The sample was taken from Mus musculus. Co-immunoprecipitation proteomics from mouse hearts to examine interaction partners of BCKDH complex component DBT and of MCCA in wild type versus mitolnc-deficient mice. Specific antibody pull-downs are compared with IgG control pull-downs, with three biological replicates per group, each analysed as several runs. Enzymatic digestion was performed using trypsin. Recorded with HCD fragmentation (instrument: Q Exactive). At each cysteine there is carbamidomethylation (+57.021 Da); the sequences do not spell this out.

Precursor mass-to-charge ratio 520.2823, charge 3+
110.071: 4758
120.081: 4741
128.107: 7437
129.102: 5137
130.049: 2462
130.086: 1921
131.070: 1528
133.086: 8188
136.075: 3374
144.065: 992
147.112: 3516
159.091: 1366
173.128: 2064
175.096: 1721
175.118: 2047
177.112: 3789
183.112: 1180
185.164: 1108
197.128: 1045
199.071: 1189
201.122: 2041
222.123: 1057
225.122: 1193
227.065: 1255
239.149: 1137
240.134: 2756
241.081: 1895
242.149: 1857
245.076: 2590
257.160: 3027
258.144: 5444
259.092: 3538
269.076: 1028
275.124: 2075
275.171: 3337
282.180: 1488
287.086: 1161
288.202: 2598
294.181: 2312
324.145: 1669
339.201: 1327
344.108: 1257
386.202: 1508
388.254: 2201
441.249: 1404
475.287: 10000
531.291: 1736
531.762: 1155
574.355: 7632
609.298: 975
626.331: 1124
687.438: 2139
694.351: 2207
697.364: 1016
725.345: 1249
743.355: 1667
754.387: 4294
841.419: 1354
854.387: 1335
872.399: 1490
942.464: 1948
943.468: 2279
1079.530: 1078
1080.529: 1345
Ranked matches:
1) (ac)-SKQLEDELVSLQK, 0.85
2) another sequence or form, 0.15
Mods: acetylation on the N-terminus
Precursor error: +0.0 ppm
Backbone bonds with an ion: 10 of 12
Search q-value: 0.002
Protein match: Tropomyosin alpha-1 chain (Tpm1, P58771)
Location: 36-48
Neutral mass: 1557.825 Da
Residues whose order the peaks leave open: L4-D6
Peak assignments:
- 129.102: y1-H2O+
- 130.049: b1+
- 130.086: y1-NH3+
- 147.112: y1+
- 240.134: b2-H2O+
- 257.160: y2-H2O+
- 258.144: b2+
- 275.171: y2+
- 386.202: b3+
- 388.254: y3+
- 475.287: y4+
- 574.355: y5+
- 687.438: y6+
- 725.345: b6-H2O+
- 743.355: b6+
- 854.387: b7-H2O+
- 872.399: b7+